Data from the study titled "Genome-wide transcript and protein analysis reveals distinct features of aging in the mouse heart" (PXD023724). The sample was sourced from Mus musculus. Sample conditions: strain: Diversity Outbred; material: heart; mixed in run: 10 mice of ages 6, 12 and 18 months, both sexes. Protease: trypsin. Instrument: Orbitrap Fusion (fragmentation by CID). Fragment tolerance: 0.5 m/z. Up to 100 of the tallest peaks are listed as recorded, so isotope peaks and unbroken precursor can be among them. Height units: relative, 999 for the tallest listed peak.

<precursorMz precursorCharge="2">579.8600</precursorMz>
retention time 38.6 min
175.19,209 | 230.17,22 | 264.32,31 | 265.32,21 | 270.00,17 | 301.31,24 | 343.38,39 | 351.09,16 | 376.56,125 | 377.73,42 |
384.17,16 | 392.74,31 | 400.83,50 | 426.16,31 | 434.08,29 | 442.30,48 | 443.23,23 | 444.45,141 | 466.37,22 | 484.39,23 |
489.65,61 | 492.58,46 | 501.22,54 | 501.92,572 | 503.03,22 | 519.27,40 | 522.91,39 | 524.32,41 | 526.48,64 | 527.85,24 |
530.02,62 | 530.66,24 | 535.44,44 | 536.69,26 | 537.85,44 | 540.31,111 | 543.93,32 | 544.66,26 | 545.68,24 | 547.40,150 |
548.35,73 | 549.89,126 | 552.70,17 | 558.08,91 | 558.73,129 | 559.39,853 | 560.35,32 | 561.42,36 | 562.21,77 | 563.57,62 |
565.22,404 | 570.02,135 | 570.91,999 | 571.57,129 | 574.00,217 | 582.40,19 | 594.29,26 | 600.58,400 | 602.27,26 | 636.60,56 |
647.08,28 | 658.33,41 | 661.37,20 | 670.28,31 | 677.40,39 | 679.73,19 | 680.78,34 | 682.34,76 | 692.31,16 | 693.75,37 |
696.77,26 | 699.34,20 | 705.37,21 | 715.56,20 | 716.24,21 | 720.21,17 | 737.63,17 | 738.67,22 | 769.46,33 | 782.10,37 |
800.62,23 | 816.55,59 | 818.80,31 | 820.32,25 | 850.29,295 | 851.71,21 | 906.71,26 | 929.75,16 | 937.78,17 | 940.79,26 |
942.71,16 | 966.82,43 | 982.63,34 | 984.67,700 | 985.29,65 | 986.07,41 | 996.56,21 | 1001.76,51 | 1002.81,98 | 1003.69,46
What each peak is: 175.19 is y1, 343.38 is b1, 444.45 is y3 or b2, 559.39 is b3, 560.35 is b3 13C, 570.91 is p-H2O²⁺, 600.58 is y5, 800.62 is a6, 816.55 is y7, 984.67 is b7
Likeliest peptide: (tmt)-LTDVGIRR (good, 95%)
Chemical formula: C47[13C]4H92N15[15N]O14 | Calculated mass: 1157.7083 Da | Explained intensity: 40% | Cleavages seen: 3 of 7 | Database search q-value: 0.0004 | From protein: Long-chain specific acyl-CoA dehydrogenase, mitochondrial (Acadl, P51174) | Species: Mus musculus | Precursor neutral mass: 1157.705 Da